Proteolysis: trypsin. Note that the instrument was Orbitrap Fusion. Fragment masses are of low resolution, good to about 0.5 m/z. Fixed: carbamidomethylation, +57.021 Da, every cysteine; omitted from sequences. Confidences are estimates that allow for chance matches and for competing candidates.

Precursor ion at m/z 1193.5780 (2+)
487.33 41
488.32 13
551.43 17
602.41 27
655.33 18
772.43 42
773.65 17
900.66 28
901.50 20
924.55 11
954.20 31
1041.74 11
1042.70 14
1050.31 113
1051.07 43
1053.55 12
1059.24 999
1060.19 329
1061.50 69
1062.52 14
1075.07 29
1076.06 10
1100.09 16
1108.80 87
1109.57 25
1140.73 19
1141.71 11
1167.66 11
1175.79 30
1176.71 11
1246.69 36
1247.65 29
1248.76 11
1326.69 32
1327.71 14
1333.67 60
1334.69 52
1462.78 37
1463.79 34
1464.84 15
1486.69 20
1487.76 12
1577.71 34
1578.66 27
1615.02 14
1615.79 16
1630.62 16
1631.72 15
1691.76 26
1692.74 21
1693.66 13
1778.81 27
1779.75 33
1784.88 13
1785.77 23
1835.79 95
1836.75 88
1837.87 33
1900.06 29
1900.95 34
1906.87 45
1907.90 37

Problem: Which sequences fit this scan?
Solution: GLVPLAGSNDESWCQGLDGLAAR
Confidence: secure, 99%

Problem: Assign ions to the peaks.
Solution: 487.33 (y_5), 488.32 (y_5 M+1), 551.43 (b_6), 602.41 (y_6), 772.43 (y_8), 900.66 (y_9), 901.50 (y_9 M+1), 924.55 (b_10), 954.20 (y_18 2+), 1050.31 (y_20-H2O 2+), 1053.55 (b_11), 1059.24 (y_20 2+), 1108.80 (y_21 2+), 1246.69 (y_11), 1247.65 (y_11 M+1), 1326.69 (b_13), 1327.71 (b_13 M+1), 1333.67 (y_12), 1334.69 (y_12 M+1), 1462.78 (y_13), 1463.79 (y_13 M+1), 1486.69 (b_14), 1487.76 (b_14 M+1), 1577.71 (y_14), 1578.66 (y_14 M+1), 1691.76 (y_15), 1692.74 (y_15 M+1), 1778.81 (y_16), 1779.75 (y_16 M+1), 1784.88 (b_17), 1835.79 (y_17), 1836.75 (y_17 M+1), 1900.06 (b_18), 1900.95 (b_18 M+1), 1906.87 (y_18), 1907.90 (y_18 M+1)

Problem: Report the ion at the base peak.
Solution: Assignment for m/z 1059.24: y_20 2+, i.e. the last 20 residues (PLAGSNDESWCQGLDGLAAR), charge 2+.

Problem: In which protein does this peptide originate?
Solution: Fructose-bisphosphate aldolase (KP509_10G074300, A0A8T2U2Q9), residues 145 to 167; it is shared, with other genes numbering 1.

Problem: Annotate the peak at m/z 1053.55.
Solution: m/z 1053.55 corresponds to b_11, i.e. the first 11 residues (GLVPLAGSNDE), charge 1+.